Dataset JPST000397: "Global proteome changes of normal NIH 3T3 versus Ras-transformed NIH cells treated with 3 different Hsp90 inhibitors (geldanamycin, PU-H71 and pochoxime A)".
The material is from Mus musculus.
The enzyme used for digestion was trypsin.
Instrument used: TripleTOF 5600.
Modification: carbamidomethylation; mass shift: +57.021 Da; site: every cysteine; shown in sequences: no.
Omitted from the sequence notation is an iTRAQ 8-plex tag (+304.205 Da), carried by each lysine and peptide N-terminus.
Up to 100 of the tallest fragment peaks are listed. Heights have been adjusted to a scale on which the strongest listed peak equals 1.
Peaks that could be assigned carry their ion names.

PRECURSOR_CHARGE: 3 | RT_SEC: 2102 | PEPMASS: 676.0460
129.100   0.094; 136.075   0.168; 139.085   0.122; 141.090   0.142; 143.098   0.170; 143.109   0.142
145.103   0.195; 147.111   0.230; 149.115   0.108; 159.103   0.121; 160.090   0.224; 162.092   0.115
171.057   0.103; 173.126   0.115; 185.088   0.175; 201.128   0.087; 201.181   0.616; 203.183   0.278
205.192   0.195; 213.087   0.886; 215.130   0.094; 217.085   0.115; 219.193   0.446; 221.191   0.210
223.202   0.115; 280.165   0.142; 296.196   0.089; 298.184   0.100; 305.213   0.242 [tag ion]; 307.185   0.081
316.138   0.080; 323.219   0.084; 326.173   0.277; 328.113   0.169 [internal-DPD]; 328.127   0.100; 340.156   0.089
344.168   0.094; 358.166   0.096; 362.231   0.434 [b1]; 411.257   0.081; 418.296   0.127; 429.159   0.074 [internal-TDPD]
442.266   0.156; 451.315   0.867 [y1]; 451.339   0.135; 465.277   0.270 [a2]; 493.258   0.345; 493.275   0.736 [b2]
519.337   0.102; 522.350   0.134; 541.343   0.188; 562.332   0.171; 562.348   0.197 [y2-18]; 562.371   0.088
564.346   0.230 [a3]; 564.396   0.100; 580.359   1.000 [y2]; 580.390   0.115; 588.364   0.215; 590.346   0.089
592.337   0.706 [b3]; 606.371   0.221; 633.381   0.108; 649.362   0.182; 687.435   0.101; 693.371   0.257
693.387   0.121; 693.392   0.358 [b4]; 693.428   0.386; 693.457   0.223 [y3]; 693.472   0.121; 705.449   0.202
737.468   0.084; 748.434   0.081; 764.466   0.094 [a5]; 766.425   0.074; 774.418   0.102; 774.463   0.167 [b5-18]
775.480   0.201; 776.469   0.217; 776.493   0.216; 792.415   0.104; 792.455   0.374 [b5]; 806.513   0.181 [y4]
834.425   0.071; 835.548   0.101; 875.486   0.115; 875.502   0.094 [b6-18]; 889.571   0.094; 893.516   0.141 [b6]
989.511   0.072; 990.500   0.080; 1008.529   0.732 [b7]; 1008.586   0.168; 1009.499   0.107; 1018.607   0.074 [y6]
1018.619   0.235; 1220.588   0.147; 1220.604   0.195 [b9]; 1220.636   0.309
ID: GMVTVTDPDLIEK
Assignment confidence: 99%
Also possible: none in contention
Chemical formula: C75[13C]14H152N20[15N]2O28S | Precursor mass error: -5.7 ppm | Intensity explained: 37% | Bond coverage: 11 of 12 | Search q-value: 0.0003 | Species: Mus musculus